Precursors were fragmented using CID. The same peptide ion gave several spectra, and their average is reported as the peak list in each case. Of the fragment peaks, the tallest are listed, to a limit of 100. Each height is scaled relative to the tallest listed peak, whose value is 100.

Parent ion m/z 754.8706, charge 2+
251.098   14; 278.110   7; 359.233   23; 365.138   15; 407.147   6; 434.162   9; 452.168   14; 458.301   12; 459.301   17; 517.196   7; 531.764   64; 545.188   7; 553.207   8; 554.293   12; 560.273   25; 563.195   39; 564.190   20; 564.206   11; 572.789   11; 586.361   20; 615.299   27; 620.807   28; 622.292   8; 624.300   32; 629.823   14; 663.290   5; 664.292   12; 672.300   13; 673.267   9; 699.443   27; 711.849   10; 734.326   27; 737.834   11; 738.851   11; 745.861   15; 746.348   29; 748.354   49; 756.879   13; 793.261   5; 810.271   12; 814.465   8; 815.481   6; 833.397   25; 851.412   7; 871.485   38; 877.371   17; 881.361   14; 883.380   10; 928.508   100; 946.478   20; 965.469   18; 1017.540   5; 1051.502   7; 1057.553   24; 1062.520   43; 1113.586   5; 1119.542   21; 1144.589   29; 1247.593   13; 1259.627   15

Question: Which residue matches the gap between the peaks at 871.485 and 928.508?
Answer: Taking the difference yields 57.023, in agreement with glycine (G), residue mass 57.021.

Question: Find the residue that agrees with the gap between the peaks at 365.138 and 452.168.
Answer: Gap of 87.030 observed, consistent with residue mass 87.032 for serine (S).

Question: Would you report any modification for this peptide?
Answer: No modifications to list.

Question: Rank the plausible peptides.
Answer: SYNSEGGDIQVAIR
Confidence: confident

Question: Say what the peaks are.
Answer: 251.098 b2; 278.110 int YN; 359.233 y3; 365.138 b3; 434.162 b4-H2O; 452.168 b4; 458.301 y4; 563.195 b5-H2O; 564.190 b5-NH3; 564.206 b5-H2O iso1; 572.789 y11^2+; 586.361 y5; 620.807 y12-H2O^2+; 629.823 y12^2+; 699.443 y6; 745.861 p-H2O^2+; 746.348 p-NH3^2+; 793.261 b8-NH3; 810.271 b8; 814.465 y7; 815.481 y7 iso1; 871.485 y8; 928.508 y9; 1057.553 y10; 1144.589 y11